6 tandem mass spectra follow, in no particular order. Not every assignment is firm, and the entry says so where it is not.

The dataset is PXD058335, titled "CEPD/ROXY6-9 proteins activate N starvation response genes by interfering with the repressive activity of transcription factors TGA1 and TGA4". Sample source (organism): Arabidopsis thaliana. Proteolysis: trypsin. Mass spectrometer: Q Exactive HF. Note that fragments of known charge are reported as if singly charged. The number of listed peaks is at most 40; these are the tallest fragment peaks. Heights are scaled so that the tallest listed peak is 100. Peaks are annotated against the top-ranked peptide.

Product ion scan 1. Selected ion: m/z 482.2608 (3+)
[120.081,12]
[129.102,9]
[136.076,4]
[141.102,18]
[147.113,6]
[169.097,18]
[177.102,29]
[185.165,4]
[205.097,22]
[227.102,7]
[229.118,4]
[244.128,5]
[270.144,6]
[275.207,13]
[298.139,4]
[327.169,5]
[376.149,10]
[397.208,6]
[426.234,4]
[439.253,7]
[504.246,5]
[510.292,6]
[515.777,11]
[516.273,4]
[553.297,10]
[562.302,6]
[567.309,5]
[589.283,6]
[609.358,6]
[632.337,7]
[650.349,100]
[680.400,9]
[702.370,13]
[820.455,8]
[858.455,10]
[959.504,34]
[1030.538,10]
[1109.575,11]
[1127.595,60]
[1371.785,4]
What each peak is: 120.081 immonium F, 136.076 immonium Y, 141.102 int PA-CO, 169.097 int PA, 177.102 a2, 205.097 b2, 270.144 int PAT, 426.234 int PATGV, 515.777 y9++, 589.283 y4, 702.370 y5, 858.455 y7, 959.504 y8, 1030.538 y9, 1109.575 y10-H2O, 1127.595 y10
Suggested sequence: GFLPATGVLNHYR - near certain, 99%
Modified residues: none
Explained intensity: 52%
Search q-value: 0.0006

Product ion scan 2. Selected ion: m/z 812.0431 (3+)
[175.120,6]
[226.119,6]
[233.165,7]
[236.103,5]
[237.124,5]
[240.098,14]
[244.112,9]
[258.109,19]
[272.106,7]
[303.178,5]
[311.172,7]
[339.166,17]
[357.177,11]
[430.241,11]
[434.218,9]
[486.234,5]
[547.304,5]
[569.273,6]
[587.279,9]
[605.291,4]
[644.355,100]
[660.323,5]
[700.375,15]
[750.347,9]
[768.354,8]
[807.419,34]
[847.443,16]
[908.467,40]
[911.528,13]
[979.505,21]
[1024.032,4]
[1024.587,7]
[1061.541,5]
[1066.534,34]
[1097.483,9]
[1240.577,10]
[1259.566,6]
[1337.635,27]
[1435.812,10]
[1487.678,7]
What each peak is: 175.120 y1, 240.098 b2-H2O, 244.112 int PC(pam)-CO, 258.109 b2, 272.106 int PC(pam), 303.178 y2, 339.166 b3-H2O, 357.177 b3, 434.218 y3, 486.234 b4-H2O, 547.304 y4, 587.279 b5-H2O, 605.291 b5, 644.355 y5, 750.347 b6-H2O, 768.354 b6, 807.419 y6, 908.467 y7, 979.505 y8, 1066.534 y9, 1097.483 b9, 1240.577 y10, 1337.635 y11
Suggested sequence: EQVFTYVDDPC(pam)SATYPLMQR - very likely, 90%
Modified residues: propionamide on C11
Explained intensity: 75%
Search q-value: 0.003

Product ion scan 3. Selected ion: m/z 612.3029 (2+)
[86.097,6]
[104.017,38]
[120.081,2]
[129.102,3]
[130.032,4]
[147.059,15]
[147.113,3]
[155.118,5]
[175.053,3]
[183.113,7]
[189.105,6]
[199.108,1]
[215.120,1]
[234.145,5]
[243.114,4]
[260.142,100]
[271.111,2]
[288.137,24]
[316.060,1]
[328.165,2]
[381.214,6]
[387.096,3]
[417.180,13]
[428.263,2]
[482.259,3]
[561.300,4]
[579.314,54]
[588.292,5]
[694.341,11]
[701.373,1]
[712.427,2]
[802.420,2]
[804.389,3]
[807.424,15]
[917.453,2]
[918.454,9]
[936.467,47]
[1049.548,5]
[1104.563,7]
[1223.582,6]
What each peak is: 86.097 immonium L/I, 120.081 immonium F, 129.102 y1-H2O, 147.059 a1, 147.113 y1, 199.108 int PT, 234.145 y2, 260.142 a2, 288.137 b2, 381.214 y3, 417.180 b3, 482.259 y4, 561.300 y5-H2O, 579.314 y5, 694.341 y6, 807.424 y7, 918.454 y8-H2O, 936.467 y8, 1049.548 y9
Suggested sequence: C(pam)IELDPTFSK - very likely, 90%
Modified residues: propionamide on C1
Explained intensity: 76%
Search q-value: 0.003

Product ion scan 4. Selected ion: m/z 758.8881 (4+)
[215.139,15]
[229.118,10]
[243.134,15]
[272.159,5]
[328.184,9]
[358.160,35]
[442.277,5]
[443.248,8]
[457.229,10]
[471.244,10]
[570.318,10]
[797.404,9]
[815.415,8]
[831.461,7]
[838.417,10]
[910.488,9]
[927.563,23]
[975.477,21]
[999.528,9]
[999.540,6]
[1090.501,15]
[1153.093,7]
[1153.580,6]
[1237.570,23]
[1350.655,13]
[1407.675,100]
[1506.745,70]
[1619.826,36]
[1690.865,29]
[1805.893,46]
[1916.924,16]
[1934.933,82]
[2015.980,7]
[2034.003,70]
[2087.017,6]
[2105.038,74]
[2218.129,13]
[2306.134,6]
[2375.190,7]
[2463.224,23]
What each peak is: 215.139 a2, 229.118 int DL, 243.134 b2, 272.159 int ASL, 358.160 b3, 443.248 a4, 457.229 int EDLV, 471.244 b4, 570.318 b5, 797.404 b8-H2O, 815.415 b8, 838.417 y7, 910.488 b9-H2O, 975.477 y8, 999.540 b10, 1090.501 y9, 1237.570 y10, 1350.655 y11, 1407.675 y12, 1506.745 y13, 1619.826 y14, 1690.865 y15, 1805.893 y16, 1916.924 y17-H2O, 1934.933 y17, 2015.980 y18-H2O, 2034.003 y18, 2087.017 y19-H2O, 2105.038 y19, 2218.129 y20, 2463.224 y23
Suggested sequence: IEDLVSASLAVEDALVGLFDHSD(-h2o)HTLQR - toss-up, 60%; alternatively IEDLVSASLAVEDALVGLFDHSDHT(-h2o)LQR - long shot, 10%; alternatively IEDLVSASLAVEDALVGLFDHS(-h2o)DHTLQR - long shot, 10%
Positional isomers that this scan does not fully resolve.

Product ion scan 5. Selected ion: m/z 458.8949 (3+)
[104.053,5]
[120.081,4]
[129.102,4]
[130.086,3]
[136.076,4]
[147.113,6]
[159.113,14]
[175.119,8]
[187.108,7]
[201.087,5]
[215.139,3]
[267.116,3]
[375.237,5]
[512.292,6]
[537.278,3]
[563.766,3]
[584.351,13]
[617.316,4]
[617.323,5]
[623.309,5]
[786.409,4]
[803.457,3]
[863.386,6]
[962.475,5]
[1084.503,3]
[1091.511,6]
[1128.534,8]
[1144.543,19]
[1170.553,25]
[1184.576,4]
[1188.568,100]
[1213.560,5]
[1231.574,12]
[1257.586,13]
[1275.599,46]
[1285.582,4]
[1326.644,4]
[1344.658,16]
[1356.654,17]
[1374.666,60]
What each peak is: 159.113 a2, 175.119 y1, 187.108 b2, 375.237 y3, 512.292 y4, 863.386 b8, 962.475 y8, 1091.511 y9, 1170.553 y10-H2O, 1188.568 y10, 1257.586 y11-H2O, 1275.599 y11, 1374.666 precursor
Suggested sequence: VSPEVIAEHTVR with a calcium ion in place of two protons (+37.947 Da); the site is not settled - very likely, 90%

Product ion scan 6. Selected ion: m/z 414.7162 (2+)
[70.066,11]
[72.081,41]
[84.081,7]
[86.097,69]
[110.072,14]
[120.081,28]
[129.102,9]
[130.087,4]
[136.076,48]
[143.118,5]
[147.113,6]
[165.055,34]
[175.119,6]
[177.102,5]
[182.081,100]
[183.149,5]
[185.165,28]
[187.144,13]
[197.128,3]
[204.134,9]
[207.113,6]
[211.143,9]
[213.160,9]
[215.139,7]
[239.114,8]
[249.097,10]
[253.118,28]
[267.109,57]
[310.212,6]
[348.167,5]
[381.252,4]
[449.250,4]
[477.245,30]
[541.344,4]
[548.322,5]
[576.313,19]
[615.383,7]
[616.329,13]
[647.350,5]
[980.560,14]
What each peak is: 70.066 immonium P, 72.081 immonium V, 86.097 immonium L/I, 110.072 immonium H, 136.076 immonium Y, 182.081 y1, 183.149 int PL-CO, 185.165 int LV-CO, 211.143 int PL, 213.160 int LV, 239.114 a2, 249.097 b2-H2O, 253.118 y2, 267.109 b2, 310.212 int PLV, 381.252 int PLVA, 449.250 a4, 477.245 b4, 548.322 a5, 576.313 b5, 647.350 b6
Suggested sequence: HEPLVAY - very likely, 90%
Modified residues: none
Explained intensity: 73%
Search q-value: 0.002